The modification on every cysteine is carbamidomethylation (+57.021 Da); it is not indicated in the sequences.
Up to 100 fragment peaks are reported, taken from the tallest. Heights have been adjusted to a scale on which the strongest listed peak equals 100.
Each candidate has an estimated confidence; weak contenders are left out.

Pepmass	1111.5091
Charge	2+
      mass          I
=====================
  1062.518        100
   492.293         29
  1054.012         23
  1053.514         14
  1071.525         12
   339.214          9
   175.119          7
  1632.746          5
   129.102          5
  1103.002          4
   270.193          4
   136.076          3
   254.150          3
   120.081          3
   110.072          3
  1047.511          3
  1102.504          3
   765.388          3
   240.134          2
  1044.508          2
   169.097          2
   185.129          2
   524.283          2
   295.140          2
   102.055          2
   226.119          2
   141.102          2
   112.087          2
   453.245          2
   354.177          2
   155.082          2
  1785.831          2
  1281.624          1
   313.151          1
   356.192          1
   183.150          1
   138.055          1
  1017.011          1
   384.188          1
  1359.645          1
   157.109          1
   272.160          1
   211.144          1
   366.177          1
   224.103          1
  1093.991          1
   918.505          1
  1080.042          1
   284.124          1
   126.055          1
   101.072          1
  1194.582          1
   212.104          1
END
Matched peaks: none made
Peptide candidates: no reliable match
Measured neutral mass: 2221.004 Da

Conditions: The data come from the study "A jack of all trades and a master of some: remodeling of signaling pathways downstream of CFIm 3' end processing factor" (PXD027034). Organism(s): Homo sapiens. Data were collected on Q Exactive HF.